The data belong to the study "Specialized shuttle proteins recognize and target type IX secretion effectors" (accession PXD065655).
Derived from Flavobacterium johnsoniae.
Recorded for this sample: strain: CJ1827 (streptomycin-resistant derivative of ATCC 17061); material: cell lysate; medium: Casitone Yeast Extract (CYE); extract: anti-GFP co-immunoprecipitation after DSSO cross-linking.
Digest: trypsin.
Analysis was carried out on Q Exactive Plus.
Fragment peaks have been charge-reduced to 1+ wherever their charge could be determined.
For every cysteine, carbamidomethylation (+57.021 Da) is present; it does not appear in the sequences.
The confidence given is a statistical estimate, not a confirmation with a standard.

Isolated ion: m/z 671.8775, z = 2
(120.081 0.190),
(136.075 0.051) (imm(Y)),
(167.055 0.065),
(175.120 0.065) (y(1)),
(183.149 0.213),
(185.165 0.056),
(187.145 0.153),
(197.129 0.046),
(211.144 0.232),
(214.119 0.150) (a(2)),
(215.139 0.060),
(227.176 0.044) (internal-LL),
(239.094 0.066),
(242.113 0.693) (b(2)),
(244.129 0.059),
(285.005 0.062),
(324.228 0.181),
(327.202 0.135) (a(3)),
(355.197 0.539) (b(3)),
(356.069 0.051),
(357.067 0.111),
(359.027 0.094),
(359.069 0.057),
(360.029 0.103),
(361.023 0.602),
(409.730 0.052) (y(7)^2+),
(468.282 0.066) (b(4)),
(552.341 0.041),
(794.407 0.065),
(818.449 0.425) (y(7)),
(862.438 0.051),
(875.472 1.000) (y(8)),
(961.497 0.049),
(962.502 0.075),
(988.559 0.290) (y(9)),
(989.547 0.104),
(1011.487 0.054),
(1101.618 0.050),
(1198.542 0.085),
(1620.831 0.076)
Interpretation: (fo)-NVLLGPGVNIYR (confidence 35%)